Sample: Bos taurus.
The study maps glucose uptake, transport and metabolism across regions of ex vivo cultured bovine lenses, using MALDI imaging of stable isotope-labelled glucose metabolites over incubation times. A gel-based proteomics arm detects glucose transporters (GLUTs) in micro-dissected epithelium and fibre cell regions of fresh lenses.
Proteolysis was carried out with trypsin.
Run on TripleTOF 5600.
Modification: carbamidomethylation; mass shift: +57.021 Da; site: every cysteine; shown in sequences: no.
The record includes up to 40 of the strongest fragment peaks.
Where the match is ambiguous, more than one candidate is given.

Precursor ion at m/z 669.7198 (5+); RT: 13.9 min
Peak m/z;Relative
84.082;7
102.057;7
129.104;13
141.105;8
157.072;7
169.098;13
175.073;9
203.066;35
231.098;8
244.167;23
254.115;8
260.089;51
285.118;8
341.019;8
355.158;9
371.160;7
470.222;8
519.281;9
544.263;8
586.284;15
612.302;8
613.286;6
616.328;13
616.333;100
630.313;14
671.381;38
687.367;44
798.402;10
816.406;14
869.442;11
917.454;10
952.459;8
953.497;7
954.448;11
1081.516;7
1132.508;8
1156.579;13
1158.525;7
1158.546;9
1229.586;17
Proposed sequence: SDGAPASDSKPSSTEAAPSSKETPAATEAPSSTPK, 90%
PTMs: none | Formula: C137H222N38O59 | Precursor error: +2.6 ppm | Explained intensity: 47% | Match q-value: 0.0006 | From protein: Brain acid soluble protein 1 (BASP1, P80724) | Position in protein: 164-198 | Organism: Bos taurus | Neutral mass: 3343.563 Da
Assigned peaks: imm(K-NH3) (84.082) | y1-H2O (129.104) | a2 (175.073) | b2 (203.066) | y2 (244.167) | b3 (260.089) | internal-PAATE (470.222) | y5 (519.281) | internal-PASDSK (586.284) | y6 (616.328) | internal-PSSKET (630.313) | y7 (687.367) | y8-H2O (798.402) | y8 (816.406) | y9 (917.454) | y12 (1156.579)